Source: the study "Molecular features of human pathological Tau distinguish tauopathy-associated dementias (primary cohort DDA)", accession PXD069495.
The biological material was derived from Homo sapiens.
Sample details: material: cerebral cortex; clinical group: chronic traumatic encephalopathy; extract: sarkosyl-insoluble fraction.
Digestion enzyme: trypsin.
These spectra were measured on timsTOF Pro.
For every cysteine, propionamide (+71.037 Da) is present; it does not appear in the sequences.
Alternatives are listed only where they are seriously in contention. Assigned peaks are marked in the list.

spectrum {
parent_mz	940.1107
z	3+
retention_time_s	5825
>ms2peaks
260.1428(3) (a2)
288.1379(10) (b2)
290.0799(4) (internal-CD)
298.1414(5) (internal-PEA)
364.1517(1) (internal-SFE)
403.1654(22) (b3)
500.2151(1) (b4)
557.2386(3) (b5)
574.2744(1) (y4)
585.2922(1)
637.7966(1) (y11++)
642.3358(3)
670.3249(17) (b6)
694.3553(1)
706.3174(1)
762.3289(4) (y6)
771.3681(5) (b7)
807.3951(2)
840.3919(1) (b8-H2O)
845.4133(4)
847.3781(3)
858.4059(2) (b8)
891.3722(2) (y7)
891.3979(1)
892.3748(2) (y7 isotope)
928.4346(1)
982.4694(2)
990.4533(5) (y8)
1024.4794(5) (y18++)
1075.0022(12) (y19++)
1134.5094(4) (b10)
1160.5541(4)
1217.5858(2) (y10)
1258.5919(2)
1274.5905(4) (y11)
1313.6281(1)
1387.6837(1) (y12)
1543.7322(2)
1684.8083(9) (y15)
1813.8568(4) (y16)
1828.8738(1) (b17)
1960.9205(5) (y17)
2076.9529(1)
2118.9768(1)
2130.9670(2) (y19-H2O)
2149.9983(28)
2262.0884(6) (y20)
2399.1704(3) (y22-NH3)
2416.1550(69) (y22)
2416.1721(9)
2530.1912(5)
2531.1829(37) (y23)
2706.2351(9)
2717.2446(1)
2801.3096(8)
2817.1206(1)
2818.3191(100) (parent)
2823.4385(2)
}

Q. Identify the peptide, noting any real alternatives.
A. ICDPGLTSFEPEALGNLVEGMDFHR - near certain